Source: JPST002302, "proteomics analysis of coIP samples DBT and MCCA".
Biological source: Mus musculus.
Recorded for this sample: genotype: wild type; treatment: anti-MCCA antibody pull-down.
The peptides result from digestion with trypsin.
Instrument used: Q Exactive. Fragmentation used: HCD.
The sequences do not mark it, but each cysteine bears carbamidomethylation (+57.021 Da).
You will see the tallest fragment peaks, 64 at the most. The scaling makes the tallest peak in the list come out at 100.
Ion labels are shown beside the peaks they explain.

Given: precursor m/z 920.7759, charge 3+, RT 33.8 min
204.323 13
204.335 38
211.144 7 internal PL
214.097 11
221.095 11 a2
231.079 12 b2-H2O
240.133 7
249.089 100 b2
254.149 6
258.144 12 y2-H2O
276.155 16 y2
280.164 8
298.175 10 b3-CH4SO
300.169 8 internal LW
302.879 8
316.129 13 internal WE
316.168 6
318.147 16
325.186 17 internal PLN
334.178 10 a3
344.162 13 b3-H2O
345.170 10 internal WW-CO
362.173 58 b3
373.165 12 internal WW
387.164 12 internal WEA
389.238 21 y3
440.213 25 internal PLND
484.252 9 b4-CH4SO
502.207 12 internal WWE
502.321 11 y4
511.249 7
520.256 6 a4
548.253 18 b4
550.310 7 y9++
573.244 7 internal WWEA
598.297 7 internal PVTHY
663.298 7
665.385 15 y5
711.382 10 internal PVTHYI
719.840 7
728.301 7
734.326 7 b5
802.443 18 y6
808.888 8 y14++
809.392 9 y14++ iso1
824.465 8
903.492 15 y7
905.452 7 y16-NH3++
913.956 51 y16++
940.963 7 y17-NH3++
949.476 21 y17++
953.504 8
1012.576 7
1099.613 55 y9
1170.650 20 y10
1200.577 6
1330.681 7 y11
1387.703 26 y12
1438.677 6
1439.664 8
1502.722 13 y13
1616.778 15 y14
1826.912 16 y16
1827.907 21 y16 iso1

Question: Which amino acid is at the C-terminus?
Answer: K (lysine).

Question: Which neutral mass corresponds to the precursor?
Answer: The value is 2759.306 Da, the product of (m/z − 1.00728) and 3.

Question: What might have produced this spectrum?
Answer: {"M(+15.99)TLWWEAPLNDGCAPVTHYIIEK": 0.99}

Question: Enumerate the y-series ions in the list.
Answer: y2, y3, y4, y5, y6, y7, y9, y10, y11, y12, y13, y14, y16 and y17.

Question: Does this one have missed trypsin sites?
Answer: The peptide contains none.